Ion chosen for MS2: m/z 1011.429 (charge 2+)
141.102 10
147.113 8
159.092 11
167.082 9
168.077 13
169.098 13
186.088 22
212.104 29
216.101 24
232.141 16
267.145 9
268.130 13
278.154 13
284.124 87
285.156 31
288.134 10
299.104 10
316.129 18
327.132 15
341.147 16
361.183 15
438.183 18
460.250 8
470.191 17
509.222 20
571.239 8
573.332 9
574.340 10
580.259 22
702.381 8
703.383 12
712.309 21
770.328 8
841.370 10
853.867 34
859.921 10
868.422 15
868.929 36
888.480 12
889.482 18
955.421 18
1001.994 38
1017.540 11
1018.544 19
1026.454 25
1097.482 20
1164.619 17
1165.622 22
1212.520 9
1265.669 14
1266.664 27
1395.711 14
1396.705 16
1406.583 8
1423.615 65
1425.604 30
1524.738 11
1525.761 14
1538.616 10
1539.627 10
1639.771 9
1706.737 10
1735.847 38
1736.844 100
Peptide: WEPADPNDAANNFAAC[Carbamidomethyl]MK, 0.99
Calculated mass: 2020.8407 Da
Backbone bonds with an ion: 12 of 17
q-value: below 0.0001
Stretches of unproven order: W1-E2, P3-D5, P6-N7, N12-F13
Assigned peaks:
m/z 147.113: y1 +K
m/z 278.154: y2 +M
m/z 438.183: y3 +C[Carbamidomethyl]
m/z 509.222: y4 +A
m/z 580.259: y5 +A
m/z 841.370: y7 +NF
m/z 955.421: y8 +N
m/z 1026.454: y9 +A
m/z 1097.482: y10 +A
m/z 1212.520: y11 +D
m/z 1423.615: y13 +PN
m/z 712.309: y13++
m/z 1706.737: y16 +PAD
m/z 853.867: y16++
m/z 316.129: b2 +WE
m/z 1406.583: y13-NH3
m/z 288.134: a2
m/z 284.124: internal-PAD
m/z 327.132: internal-DPN
m/z 159.092: imm. W

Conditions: Peptides were generated by digestion with trypsin. The spectra were recorded with HCD fragmentation.